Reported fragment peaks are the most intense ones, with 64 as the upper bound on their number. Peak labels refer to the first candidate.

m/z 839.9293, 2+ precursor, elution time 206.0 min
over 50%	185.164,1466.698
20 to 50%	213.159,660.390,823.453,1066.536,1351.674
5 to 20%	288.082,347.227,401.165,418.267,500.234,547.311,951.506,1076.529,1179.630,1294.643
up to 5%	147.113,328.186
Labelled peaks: 147.113 = y1 +K; 347.227 = y3 +SL; 418.267 = y4 +A; 547.311 = y5 +E; 660.390 = y6 +L; 823.453 = y7 +Y; 951.506 = y8 +Q; 1066.536 = y9 +D; 1179.630 = y10 +L; 1294.643 = y11 +D; 1351.674 = y12 +G; 1466.698 = y13 +D; 213.159 = b2 +VL; 328.186 = b3 +D; 500.234 = b5 +GD; 185.164 = a2; 288.082 = int. DGD; 401.165 = int. LDGD
Putative peptide: VLDGDLDQYLEASLK [50%]; or VLDGDIDQYLEASLK [50%]
The sequence fits with Ile and with Leu.

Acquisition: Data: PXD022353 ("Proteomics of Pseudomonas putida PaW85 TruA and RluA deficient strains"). The material is from Pseudomonas putida KT2440. Sample details: strain: PaW85 (KT2440 isogenic); material: whole cells; genotype: wild type; medium: M9 glucose + casamino acids; time: mid-log phase. Proteins were digested with trypsin. MS used: LTQ Orbitrap XL.